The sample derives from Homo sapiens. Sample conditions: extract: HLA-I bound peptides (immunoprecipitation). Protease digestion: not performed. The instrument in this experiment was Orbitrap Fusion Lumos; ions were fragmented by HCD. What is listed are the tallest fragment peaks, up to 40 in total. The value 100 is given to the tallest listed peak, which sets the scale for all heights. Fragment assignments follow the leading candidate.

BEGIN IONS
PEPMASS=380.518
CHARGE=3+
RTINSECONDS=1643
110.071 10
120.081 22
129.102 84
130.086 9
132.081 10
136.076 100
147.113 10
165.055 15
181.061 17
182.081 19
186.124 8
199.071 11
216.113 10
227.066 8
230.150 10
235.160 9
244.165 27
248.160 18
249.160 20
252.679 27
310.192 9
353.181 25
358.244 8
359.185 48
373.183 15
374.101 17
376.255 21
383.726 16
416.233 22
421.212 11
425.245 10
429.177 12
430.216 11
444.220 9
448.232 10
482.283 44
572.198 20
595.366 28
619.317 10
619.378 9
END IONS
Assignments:
  147.113 y1+
  248.160 y2+
  376.255 y3+
  252.679 y4++
  619.378 y5+
  310.192 y5++
  383.726 y6++
  227.066 b2+
  374.101 b3+
  129.102 y1-H2O+
  130.086 y1-NH3+
  230.150 y2-H2O+
  358.244 y3-H2O+
  244.165 y4-NH3++
  572.198 b5-CH4SO+
  199.071 a2+
  359.185 p-CH4SO+++
  120.081 Imm-F
First choice: [Gln->pyro-Glu]-QDM[Oxidation]FDKKTK
Probability correct: 99%
Modifications: cyclisation to pyroglutamate on the N-terminus and oxidation on M3
Explained intensity: 47%
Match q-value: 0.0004
Taxon: Homo sapiens
Neutral mass: 1138.532 Da